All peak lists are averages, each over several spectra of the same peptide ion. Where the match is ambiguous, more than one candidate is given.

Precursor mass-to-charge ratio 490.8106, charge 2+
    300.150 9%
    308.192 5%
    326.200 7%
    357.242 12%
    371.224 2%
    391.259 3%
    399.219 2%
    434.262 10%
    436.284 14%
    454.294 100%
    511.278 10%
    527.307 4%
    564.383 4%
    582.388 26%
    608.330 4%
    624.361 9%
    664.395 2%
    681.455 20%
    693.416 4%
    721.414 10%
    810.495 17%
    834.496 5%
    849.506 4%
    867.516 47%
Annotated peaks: 300.150: b3, 308.192: int PPL, 357.242: y3, 371.224: a4, 399.219: b4, 434.262: y8^2+, 436.284: y4-H2O, 454.294: y4, 527.307: b5, 582.388: y5, 624.361: b6, 681.455: y6, 693.416: a7, 721.414: b7, 810.495: y7, 834.496: b8, 849.506: y8-H2O, 867.516: y8
Peptide: LGEVKPPLK
Match probability: 99%
Mods: none; Theoretical neutral mass: 979.6066 Da; Bond coverage: 8 of 8

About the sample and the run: Derived from Zea mays. The experiment used CID for fragmentation.